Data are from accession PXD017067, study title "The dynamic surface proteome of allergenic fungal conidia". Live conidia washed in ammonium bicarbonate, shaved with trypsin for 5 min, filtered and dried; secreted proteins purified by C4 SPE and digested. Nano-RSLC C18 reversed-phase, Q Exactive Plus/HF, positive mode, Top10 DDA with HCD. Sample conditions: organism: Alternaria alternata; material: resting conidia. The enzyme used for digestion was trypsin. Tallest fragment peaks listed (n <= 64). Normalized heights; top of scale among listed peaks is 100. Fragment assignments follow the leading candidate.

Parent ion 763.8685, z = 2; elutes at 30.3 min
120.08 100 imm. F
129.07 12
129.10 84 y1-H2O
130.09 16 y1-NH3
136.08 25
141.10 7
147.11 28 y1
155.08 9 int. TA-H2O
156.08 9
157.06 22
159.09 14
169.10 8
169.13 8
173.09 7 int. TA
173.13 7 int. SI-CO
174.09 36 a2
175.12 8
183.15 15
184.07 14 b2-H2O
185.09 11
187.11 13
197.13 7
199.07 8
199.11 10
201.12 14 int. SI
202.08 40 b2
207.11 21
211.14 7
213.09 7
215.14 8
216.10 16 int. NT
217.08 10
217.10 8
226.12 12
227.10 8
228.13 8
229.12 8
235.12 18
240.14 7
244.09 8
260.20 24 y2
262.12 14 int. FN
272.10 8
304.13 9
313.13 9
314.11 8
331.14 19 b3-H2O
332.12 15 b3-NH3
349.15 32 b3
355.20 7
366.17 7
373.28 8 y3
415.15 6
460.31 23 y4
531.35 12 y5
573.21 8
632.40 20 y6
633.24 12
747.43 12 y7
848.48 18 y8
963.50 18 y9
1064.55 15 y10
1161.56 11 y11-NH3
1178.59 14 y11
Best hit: NSFNTDTDTASIIK [confident, 99%]
Molecular formula: C64H103N17O26 | Calculated mass: 1525.7260 Da | Protein match: UTP--glucose-1-phosphate uridylyltransferase (AA0117_g7352, A0A177DF97) | Observed mass: 1525.722 Da | Cleavage: one end was not made by the enzyme